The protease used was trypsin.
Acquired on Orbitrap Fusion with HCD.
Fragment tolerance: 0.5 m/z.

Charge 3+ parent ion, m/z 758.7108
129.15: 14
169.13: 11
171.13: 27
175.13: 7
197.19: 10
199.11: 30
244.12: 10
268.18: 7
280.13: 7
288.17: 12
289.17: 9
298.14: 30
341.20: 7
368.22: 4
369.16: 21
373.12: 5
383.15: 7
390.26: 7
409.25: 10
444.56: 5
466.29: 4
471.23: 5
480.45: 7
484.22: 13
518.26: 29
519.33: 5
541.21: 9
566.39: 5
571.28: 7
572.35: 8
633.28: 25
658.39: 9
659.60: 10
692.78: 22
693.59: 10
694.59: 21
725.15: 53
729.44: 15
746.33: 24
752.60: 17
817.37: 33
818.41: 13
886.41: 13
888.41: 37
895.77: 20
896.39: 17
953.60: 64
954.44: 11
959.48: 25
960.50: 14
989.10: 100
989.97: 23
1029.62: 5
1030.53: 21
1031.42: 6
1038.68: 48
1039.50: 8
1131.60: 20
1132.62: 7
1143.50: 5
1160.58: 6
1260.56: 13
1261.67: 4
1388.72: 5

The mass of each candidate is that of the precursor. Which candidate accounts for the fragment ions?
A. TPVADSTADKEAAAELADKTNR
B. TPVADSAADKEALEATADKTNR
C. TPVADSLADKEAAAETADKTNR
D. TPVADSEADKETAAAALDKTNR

Answer D: TPVADSEADKETAAAALDKTNR. For the b and y ions, the match counts are 17 for A, 16 for B, 14 for C and 34 for D.

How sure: 99%
Peaks accounted for:
y1	175.13
y3	390.26
y4	518.26
y5	633.28
y6	746.33
y7	817.37
y7++	409.25
y8	888.41
y9	959.48
y9++	480.45
y10	1030.53
y11	1131.60
y11++	566.39
y12	1260.56
y13	1388.72
y17++	895.77
y18++	953.60
y19++	989.10
y19+++	659.60
y20++	1038.68
y20+++	692.78
y21+++	725.15
b2	199.11
b3	298.14
b4	369.16
b5	484.22
b6	571.28
b9	886.41
b11	1143.50
b11++	572.35
b13++	658.39
b15++	729.44
y3-NH3	373.12
y20-H2O++	1029.62
b3-H2O	280.13
b5-H2O	466.29
a2	171.13
a4	341.20
y4 M+1	519.33
y7 M+1	818.41
y9 M+1	960.50
y10 M+1	1031.42
y11 M+1	1132.62
y12 M+1	1261.67